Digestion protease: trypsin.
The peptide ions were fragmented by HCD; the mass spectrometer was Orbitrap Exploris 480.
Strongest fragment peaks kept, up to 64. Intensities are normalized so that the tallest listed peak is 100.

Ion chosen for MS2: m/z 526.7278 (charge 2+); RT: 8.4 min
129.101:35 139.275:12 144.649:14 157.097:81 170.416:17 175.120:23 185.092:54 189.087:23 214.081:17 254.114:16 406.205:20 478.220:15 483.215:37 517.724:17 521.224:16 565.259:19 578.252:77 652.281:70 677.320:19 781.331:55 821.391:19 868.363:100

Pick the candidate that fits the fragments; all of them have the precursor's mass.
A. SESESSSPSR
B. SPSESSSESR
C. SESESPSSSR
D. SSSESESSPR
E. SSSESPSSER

B fits best.

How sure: 0.99
Explained peaks:
157.097,a2
175.120,y1
185.092,b2
254.114,b3-H2O
478.220,y4
483.215,y9++
517.724,prec-H2O++
565.259,y5
652.281,y6
781.331,y7
868.363,y8